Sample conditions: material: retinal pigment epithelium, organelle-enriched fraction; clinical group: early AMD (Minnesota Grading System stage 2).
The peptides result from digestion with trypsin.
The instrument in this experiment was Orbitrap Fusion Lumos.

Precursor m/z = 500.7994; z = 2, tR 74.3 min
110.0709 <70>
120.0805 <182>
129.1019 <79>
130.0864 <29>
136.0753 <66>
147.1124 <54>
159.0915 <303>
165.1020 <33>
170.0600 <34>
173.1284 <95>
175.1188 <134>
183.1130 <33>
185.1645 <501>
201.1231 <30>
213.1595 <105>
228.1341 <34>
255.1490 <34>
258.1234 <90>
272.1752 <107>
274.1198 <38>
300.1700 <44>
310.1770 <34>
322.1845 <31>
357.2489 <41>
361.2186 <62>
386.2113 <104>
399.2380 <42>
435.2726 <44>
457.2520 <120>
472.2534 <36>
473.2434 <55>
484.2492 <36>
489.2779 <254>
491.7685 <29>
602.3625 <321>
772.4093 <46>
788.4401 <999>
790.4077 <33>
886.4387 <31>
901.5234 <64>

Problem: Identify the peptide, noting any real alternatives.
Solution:
  VIWLQSVR, 0.99

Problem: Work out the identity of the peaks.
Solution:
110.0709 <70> [?]
120.0805 <182> [?]
129.1019 <79> [?]
130.0864 <29> [?]
136.0753 <66> [?]
147.1124 <54> [?]
159.0915 <303> [W immonium]
165.1020 <33> [?]
170.0600 <34> [?]
173.1284 <95> [?]
175.1188 <134> [y1]
183.1130 <33> [?]
185.1645 <501> [a2]
201.1231 <30> [?]
213.1595 <105> [b2]
228.1341 <34> [?]
255.1490 <34> [?]
258.1234 <90> [?]
272.1752 <107> [internal-IW-CO]
274.1198 <38> [?]
300.1700 <44> [internal-IW]
310.1770 <34> [?]
322.1845 <31> [?]
357.2489 <41> [?]
361.2186 <62> [y3]
386.2113 <104> [y6-NH3^2]
399.2380 <42> [b3]
435.2726 <44> [?]
457.2520 <120> [?]
472.2534 <36> [y4-NH3]
473.2434 <55> [?]
484.2492 <36> [?]
489.2779 <254> [y4]
491.7685 <29> [?]
602.3625 <321> [y5]
772.4093 <46> [?]
788.4401 <999> [y6]
790.4077 <33> [?]
886.4387 <31> [?]
901.5234 <64> [y7]

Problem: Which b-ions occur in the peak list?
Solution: b2 and b3.

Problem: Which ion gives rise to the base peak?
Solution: The peak at m/z 788.4401 comes from y6, that is, the last 6 residues (WLQSVR), charge 1+.

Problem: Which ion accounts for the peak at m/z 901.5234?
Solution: The signal at m/z 901.5234 is annotated y7: the last 7 residues (IWLQSVR), charge 1+.

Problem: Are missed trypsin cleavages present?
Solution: No site was missed.